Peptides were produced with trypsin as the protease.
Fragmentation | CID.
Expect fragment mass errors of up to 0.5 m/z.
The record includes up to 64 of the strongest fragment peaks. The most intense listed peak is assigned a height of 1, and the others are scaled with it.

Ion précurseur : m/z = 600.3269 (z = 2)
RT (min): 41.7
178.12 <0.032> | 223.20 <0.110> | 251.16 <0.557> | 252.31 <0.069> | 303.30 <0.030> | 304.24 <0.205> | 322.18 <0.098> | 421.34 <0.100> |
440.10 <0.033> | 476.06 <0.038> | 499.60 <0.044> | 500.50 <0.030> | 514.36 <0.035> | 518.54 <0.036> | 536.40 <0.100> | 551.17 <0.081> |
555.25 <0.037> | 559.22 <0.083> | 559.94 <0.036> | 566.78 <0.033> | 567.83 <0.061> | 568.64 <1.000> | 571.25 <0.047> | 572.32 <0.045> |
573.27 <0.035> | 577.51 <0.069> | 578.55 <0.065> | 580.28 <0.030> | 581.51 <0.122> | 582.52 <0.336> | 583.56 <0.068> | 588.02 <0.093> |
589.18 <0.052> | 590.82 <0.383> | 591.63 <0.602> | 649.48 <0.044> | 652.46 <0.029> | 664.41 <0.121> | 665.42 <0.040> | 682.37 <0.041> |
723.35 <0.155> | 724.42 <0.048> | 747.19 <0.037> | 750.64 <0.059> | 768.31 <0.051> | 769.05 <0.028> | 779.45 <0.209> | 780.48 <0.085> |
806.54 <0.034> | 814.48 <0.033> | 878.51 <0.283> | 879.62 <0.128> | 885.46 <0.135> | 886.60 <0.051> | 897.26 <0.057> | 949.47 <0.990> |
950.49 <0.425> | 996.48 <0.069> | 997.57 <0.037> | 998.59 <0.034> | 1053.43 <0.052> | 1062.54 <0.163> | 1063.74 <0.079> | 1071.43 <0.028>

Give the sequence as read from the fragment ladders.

Precursor m/z 600.3269 at 2+ works out to 1198.639 Da neutral mass.

From the C-terminus, the y series, with water plus one proton (19.018) as its origin:
y ion 303.30: +284.28 = possibly F + H, or H + M(+15.99), or K/Q + R (order not shown)
y ion 551.17: +247.87 = possibly F + T, or M(+15.99) + T (order not shown)
y ion 664.41: +113.24 = L/I
y ion 779.45: +115.04 = D
y ion 878.51: +99.06 = V
y ion 949.47: +70.96 = A
y ion 1062.54: +113.07 = L/I
Remaining mass between the last y ion and MH+: 137.11 = H

b series, N-terminal end first, starting from the mass of a proton (1.007):
b2 251.16: +250.15 = possibly C + F, or C + M(+15.99), or H + L/I, or S + Y (order not shown)
b3 322.18: +71.02 = A
b4 421.34: +99.16 = V
b5 536.40: +115.06 = D
b6 649.48: +113.08 = L/I
b ion 996.48: +347.00 = an unassigned stretch
b ion 1053.43: +56.95 = G
Step from the final b ion to the whole peptide (MH+ - H2O): 128.21 = K/Q

Between the cleavages of b 996.48 and y 303.30, by the precursor mass: 99.13 = V

These singly charged ions give only part of the sequence: HLAVDL{247.87}VG(K/Q). L is written for L/I.

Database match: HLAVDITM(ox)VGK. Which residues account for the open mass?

The gap of 247.87 is TM(ox), calculated 248.083.
Calculated mass 1198.638 Da; observed 1198.639 Da.

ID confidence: secure, 99%
Peaks accounted for: 223.20 -> a_2, 251.16 -> b_2, 303.30 -> y_3, 304.24 -> b_3-18, 322.18 -> b_3, 421.34 -> b_4, 536.40 -> b_5, 551.17 -> y_5, 591.63 -> p-18^2+, 649.48 -> b_6, 664.41 -> y_6, 665.42 -> y_6 M+1, 779.45 -> y_7, 780.48 -> y_7 M+1, 878.51 -> y_8, 879.62 -> y_8 M+1, 949.47 -> y_9, 950.49 -> y_9 M+1, 996.48 -> b_9, 997.57 -> b_9 M+1, 1053.43 -> b_10, 1062.54 -> y_10